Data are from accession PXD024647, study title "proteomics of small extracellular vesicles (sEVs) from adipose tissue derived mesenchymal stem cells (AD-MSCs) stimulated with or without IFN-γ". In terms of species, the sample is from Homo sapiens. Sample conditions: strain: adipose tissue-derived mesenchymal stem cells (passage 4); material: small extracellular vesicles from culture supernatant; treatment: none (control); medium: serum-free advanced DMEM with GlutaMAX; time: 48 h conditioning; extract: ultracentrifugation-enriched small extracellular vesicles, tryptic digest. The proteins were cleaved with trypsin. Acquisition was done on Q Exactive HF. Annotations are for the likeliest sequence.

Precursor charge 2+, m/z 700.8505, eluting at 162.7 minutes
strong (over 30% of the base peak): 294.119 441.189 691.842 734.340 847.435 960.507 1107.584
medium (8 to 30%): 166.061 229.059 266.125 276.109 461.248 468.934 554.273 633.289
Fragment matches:
ion	m/z
y4	461.25
y6	633.29
y7	734.34
y8	847.44
y9	960.51
y10	1107.58
b1	166.06
b2	294.12
b3	441.19
b4	554.27
b2-H2O	276.11
a2	266.13
precursor-H2O++	691.84
Proposed sequence: (fo)-HQFLLTGDTQGR (prob. 90%)
Chemical formula: C60H93N19O20
Precursor error: +1.4 ppm
Intensity explained: 95%
Bonds covered: 7 of 11
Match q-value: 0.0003
Source protein: Alpha-1B-glycoprotein (A1BG, P04217)
Protein's organism: Homo sapiens
Neutral mass: 1399.686 Da
Order taken from the database: G7-D8, T9-R12